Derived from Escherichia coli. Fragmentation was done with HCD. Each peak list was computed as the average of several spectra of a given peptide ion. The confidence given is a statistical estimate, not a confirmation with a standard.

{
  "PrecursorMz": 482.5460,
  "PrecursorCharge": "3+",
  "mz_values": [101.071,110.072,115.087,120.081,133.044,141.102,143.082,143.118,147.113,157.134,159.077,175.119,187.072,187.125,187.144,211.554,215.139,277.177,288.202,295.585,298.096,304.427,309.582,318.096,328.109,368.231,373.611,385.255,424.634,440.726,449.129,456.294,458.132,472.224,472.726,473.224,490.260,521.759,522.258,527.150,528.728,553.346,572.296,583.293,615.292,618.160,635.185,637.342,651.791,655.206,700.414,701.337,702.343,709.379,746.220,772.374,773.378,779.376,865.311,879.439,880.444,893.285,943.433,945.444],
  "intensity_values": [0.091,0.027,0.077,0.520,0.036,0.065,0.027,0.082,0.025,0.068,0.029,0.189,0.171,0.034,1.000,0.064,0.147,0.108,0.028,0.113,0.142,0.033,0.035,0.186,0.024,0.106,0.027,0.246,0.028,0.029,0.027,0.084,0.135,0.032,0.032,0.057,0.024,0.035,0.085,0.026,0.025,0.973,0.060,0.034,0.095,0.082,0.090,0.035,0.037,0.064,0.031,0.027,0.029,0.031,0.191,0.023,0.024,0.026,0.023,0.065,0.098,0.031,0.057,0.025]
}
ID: C[Carbamidomethyl]HC[Carbamidomethyl]C[Carbamidomethyl]QFPAPLR 0.99
Modifications: carbamidomethylation on C1, carbamidomethylation on C3 and carbamidomethylation on C4 | Molecular formula: C60H92N20O16S3 | Monoisotopic mass: 1444.6162 Da | Protein's organism: Escherichia coli
Fragment ions: immonium Q 101.07, immonium H 110.07, immonium F 120.08, a1 133.04, y1 175.12, y5++ 277.18, y2 288.20, b2 298.10, b4++ 309.58, y3-NH3 368.23, b5++ 373.61, y3 385.26, int. C[Carbamidomethyl]C[Carbamidomethyl]Q 449.13, y4 456.29, b3 458.13, y5 553.35, b4 618.16, y6 700.41, b5 746.22, b6 893.29